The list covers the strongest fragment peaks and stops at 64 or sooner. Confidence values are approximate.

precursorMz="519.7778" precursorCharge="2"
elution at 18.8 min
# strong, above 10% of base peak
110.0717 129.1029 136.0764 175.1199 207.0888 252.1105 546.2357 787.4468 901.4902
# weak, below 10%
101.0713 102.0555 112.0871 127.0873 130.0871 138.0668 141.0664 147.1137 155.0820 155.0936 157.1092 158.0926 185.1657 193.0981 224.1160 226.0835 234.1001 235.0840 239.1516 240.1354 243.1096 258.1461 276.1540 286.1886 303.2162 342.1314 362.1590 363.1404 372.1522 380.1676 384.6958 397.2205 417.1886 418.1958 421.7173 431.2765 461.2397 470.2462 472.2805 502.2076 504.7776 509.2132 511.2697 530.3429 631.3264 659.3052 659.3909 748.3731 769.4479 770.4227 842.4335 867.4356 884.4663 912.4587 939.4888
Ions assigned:
m/z 101.0713: imm(Q)
m/z 102.0555: imm(E)
m/z 110.0717: imm(H)
m/z 112.0871: imm(R-NH3)
m/z 157.1092: y1-H2O
m/z 158.0926: y1-NH3
m/z 175.1199: y1
m/z 224.1160: a2
m/z 234.1001: b2-H2O
m/z 235.0840: b2-NH3
m/z 243.1096: int. NQ
m/z 252.1105: b2
m/z 286.1886: y2-NH3
m/z 303.2162: y2
m/z 362.1590: b3-H2O
m/z 363.1404: b3-NH3
m/z 372.1522: int. NQE
m/z 380.1676: b3
m/z 431.2765: y3
m/z 509.2132: b4
m/z 511.2697: prec-NH3^2
m/z 530.3429: y4
m/z 659.3909: y5
m/z 770.4227: y6-NH3
m/z 787.4468: y6
m/z 884.4663: y7-NH3
m/z 901.4902: y7
Proposed peptide: HNQEVQKR
Certainty: secure, 99%
Modified residues: none
Molecular formula: C42H71N17O14
Theoretical neutral mass: 1037.5366 Da
Matched intensity: 62%
Bond coverage: 7 of 7
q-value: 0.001
Taxon: Homo sapiens
Order taken from the database: none

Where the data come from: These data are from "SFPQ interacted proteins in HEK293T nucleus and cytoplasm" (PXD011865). Sample: Homo sapiens. Proteins were subjected to digestion with trypsin. Instrument used: LTQ Orbitrap Elite. Fragmentation used: HCD.